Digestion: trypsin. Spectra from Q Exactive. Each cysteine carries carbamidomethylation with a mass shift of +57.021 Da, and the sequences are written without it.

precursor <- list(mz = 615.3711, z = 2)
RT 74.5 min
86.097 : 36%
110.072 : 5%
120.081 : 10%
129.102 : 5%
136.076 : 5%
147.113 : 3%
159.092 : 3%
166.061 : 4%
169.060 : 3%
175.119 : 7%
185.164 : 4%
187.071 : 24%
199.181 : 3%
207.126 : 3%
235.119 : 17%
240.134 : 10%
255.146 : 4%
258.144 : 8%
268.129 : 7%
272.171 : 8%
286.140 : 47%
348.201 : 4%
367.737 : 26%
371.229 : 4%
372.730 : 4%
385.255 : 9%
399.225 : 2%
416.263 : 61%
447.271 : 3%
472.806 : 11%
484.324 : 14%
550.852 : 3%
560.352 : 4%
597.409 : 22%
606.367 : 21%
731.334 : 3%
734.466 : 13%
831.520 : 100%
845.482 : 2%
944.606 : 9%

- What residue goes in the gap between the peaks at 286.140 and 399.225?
  The difference is 113.085, which corresponds to leucine or isoleucine (L/I), residue mass 113.084.

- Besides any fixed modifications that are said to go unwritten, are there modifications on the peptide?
  The answer is no.

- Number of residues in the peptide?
  Residue count: 11.

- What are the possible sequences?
  EGVLPHLVLPR, 0.99

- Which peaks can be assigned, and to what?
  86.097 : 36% immonium L/I
110.072 : 5% immonium H
120.081 : 10% ?
129.102 : 5% ?
136.076 : 5% ?
147.113 : 3% ?
159.092 : 3% ?
166.061 : 4% ?
169.060 : 3% b2-H2O
175.119 : 7% y1
185.164 : 4% ?
187.071 : 24% b2
199.181 : 3% ?
207.126 : 3% ?
235.119 : 17% internal PH
240.134 : 10% ?
255.146 : 4% y2-NH3
258.144 : 8% a3
268.129 : 7% b3-H2O
272.171 : 8% y2
286.140 : 47% b3
348.201 : 4% internal LPH
367.737 : 26% y6++
371.229 : 4% a4
372.730 : 4% ?
385.255 : 9% y3
399.225 : 2% b4
416.263 : 61% y7++
447.271 : 3% internal VLPH
472.806 : 11% y8++
484.324 : 14% y4
550.852 : 3% y10++
560.352 : 4% internal PHLVL
597.409 : 22% y5
606.367 : 21% prec-H2O++
731.334 : 3% ?
734.466 : 13% y6
831.520 : 100% y7
845.482 : 2% b8
944.606 : 9% y8

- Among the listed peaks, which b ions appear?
  b2, b3, b4 and b8.

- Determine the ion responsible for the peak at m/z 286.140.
  The peak at m/z 286.140 comes from b3, that is, the first 3 residues (EGV), charge 1+.

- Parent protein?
  2-octaprenyl-6-methoxyphenyl hydroxylase (LMG27198_21060, A0A9W6LS97, Methylocystis echinoides), residues 395 to 405 (not unique: other genes encoding it, 2).

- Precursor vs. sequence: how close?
  The error is -1.3 ppm, given a calculated m/z of 615.3719.